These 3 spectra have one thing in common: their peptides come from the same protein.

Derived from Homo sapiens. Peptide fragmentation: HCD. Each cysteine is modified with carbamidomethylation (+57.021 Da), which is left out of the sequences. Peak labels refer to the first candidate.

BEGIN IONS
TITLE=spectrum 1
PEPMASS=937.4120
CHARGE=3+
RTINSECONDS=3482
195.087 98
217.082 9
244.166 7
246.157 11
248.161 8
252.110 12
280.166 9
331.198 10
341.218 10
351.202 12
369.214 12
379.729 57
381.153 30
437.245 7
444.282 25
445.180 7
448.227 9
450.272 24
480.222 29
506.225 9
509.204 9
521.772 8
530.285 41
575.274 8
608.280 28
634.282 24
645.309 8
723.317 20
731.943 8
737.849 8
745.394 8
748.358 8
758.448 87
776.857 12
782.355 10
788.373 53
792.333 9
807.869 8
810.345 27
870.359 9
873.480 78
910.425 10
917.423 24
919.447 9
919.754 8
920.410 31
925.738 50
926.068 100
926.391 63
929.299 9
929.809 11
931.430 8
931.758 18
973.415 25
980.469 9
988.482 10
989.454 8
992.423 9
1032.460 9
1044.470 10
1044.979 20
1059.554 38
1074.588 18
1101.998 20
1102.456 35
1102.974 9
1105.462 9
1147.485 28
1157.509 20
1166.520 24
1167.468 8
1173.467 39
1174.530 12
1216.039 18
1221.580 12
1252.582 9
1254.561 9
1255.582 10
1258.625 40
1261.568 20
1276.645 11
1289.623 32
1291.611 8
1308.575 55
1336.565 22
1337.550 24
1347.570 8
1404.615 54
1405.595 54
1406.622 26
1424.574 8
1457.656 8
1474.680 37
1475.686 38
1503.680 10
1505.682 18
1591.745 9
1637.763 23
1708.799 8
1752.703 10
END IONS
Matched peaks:
ion	m/z
b2	195.087
b3	252.110
y7^2	379.729
b4	381.153
y8^2	437.245
y4	444.282
b5	480.222
y9-17^2	521.772
y9^2	530.285
b6	608.280
y11^2	645.309
b7	723.317
y13^2	737.849
y7	758.448
b8-18	792.333
b8	810.345
y8	873.480
y16-18^2	910.425
prec-18^3	931.430
prec-18^3 iso1	931.758
b9	973.415
y17-17^2	992.423
y18^2	1044.470
y18^2 iso1	1044.979
y9	1059.554
y19^2	1101.998
b10	1102.456
y20-17^2	1157.509
b11	1173.467
y11	1289.623
y23^2	1308.575
b12	1336.565
y13-17	1457.656
y13	1474.680
y13 iso1	1475.686
y14	1637.763
y15	1708.799
Call: GHGEVQDSYEAYGQDDWN(+0.98)GTRPSLK [99%]

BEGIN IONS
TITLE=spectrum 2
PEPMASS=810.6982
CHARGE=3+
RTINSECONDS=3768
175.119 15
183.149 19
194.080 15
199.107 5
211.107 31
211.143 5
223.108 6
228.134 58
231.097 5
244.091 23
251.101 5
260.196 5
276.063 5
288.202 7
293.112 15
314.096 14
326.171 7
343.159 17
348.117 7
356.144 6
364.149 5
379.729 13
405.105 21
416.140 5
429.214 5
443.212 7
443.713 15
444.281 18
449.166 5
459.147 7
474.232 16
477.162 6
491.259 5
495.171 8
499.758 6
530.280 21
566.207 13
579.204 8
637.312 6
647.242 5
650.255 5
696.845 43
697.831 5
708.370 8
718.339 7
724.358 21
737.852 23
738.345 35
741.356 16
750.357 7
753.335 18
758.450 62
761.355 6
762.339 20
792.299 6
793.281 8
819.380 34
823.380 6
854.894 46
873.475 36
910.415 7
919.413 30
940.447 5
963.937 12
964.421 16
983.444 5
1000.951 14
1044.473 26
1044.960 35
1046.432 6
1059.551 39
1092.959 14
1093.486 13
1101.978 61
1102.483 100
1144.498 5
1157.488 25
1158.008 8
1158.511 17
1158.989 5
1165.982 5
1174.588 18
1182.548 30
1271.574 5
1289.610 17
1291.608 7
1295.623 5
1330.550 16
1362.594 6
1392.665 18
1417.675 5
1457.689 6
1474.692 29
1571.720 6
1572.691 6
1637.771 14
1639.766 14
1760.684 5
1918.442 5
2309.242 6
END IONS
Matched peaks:
ion	m/z
b2-17	211.107
int SY-28	223.108
b2	228.134
int QD	244.091
int SY	251.101
y2	260.196
int YE	293.112
b3	343.159
int YEA	364.149
y7^2	379.729
int GQDD	416.140
y4	444.281
int DSYE	495.171
y9^2	530.280
y13^2	737.852
y7	758.450
y14^2	819.380
y15^2	854.894
y8	873.475
y16-18^2	910.415
y16^2	919.413
y17^2	1000.951
y18^2	1044.473
y9	1059.551
y19^2	1101.978
y19^2 iso1	1102.483
y20-17^2	1157.488
y10	1174.588
y11	1289.610
y12	1417.675
y13	1474.692
y14	1637.771
Call: VQDSYEAYGQDDWN(+0.98)GTRPSLK [99%]

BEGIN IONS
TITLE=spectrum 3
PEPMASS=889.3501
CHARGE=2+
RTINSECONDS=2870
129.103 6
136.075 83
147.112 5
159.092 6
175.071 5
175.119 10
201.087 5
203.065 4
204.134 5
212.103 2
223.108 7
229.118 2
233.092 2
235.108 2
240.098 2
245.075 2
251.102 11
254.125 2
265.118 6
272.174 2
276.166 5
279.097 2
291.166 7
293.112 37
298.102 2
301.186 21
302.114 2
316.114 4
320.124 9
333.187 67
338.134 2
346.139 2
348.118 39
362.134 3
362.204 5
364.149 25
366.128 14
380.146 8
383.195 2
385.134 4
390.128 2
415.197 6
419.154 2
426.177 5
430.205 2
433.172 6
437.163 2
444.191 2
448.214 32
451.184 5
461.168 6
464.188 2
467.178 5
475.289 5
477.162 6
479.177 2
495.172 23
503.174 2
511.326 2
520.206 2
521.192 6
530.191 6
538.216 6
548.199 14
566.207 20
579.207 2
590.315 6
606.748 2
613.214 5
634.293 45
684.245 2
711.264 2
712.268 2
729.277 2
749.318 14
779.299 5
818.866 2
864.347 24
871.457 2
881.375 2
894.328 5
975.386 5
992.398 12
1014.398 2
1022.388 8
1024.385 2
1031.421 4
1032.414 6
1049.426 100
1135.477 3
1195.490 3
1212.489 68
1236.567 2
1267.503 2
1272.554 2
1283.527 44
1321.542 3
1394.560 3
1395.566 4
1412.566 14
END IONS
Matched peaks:
ion	m/z
imm Y	136.075
imm W	159.092
a2	175.071
y1	175.119
int EA	201.087
b2	203.065
int SY-28	223.108
int SY-18	233.092
int AY	235.108
int SY	251.102
int YE-28	265.118
y2	276.166
int YE	293.112
int DW	302.114
y3	333.187
a3	338.134
int YEA-18	346.139
b3-18	348.118
int SYE-18	362.134
int YEA	364.149
b3	366.128
int SYE	380.146
y4-18	430.205
y4	448.214
int SYEA	451.184
a4	467.178
b4-18	477.162
b4	495.172
a5	538.216
b5-18	548.199
b5	566.207
y10^2	606.748
y5	634.293
b6-18	711.264
b6	729.277
y6	749.318
y7	864.347
y8-17	975.386
y8	992.398
y9-18	1031.421
y9	1049.426
y10	1212.489
y11	1283.527
y12-18	1394.560
y12-18 iso1	1395.566
y12	1412.566
Call: DSYEAYGQDDWN(+0.98)GTR [99%]

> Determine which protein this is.
KH domain-containing, RNA-binding, signal transduction-associated protein 1 (KHDRBS1, Q07666).

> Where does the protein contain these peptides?
GHGEVQDSYEAYGQDDWNGTRPSLK (400-424), VQDSYEAYGQDDWNGTRPSLK (404-424), DSYEAYGQDDWNGTR (406-420).

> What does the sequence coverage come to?
25/443 residues (6%).